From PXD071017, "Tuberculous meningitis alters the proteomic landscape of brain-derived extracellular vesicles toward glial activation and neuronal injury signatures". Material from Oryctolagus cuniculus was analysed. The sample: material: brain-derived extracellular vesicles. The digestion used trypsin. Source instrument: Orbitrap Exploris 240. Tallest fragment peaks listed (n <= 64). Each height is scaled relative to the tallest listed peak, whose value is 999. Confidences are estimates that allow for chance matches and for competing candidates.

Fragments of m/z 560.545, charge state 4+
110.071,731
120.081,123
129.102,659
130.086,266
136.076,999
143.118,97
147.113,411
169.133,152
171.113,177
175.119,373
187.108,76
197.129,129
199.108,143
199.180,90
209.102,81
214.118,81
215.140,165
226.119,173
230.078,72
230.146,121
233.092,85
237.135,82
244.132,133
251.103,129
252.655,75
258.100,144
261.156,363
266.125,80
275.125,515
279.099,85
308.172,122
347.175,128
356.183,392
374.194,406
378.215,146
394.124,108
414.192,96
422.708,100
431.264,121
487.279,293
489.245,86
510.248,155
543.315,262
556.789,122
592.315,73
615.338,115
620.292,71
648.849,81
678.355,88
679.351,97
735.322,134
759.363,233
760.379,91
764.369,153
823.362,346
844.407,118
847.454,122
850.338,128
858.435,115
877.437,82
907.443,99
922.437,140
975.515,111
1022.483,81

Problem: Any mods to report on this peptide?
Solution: The answer is no.

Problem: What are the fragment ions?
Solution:
147.113 → y1 +K
261.156 → y2 +N
431.264 → y4 +AV
847.454 → y8
975.515 → y9 +Q
556.789 → y10^2+ +H
592.315 → y11^2+ +A
648.849 → y12^2+ +L
275.125 → b2 +HH
374.194 → b3 +V
487.279 → b4 +L
615.338 → b5 +Q
308.172 → b5^2+
844.407 → b7 +ND
422.708 → b7^2+
129.102 → y1-H2O
130.086 → y1-NH3
244.132 → y2-NH3
356.183 → b3-H2O
414.192 → b7-NH3^2+
110.071 → imm. H

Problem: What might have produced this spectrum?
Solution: HHVLQNDVLAHQSTVEAVNK
Reliability: 99%

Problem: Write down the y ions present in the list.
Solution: y1, y2, y4, y8, y9, y10, y11 and y12.

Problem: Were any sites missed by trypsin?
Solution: Count: 0.

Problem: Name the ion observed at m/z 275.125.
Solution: m/z 275.125 corresponds to b2, i.e. the first 2 residues (HH), charge 1+.